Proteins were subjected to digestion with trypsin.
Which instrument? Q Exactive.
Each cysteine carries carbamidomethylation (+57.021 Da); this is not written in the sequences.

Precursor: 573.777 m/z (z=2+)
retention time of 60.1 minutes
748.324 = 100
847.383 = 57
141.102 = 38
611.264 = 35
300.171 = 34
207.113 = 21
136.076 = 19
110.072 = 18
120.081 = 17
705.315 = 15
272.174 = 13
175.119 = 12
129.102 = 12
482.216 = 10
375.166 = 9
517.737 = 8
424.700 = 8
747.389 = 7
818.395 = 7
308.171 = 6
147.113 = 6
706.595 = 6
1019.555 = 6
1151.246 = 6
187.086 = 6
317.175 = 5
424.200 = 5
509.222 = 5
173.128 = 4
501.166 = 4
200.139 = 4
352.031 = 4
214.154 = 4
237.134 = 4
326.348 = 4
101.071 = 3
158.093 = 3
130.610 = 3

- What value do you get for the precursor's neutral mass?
  (m/z − 1.00728) × 2 = 1145.539 Da.

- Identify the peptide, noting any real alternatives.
  LWVHECFR
Conf.: confident, 99%

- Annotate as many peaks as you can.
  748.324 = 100 y5
847.383 = 57 y6
141.102 = 38 ?
611.264 = 35 y4
300.171 = 34 b2
207.113 = 21 ?
136.076 = 19 ?
110.072 = 18 H immonium
120.081 = 17 F immonium
705.315 = 15 ?
272.174 = 13 a2
175.119 = 12 y1
129.102 = 12 ?
482.216 = 10 y3
375.166 = 9 ?
517.737 = 8 ?
424.700 = 8 ?
747.389 = 7 ?
818.395 = 7 ?
308.171 = 6 ?
147.113 = 6 ?
706.595 = 6 ?
1019.555 = 6 ?
1151.246 = 6 ?
187.086 = 6 ?
317.175 = 5 ?
424.200 = 5 y6++
509.222 = 5 ?
173.128 = 4 ?
501.166 = 4 ?
200.139 = 4 ?
352.031 = 4 ?
214.154 = 4 ?
237.134 = 4 internal-VH
326.348 = 4 ?
101.071 = 3 ?
158.093 = 3 y1-NH3
130.610 = 3 ?

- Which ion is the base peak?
  Peak m/z 748.324 -> y5: the last 5 residues (HECFR), charge 1+.

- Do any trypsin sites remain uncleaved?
  Zero missed sites.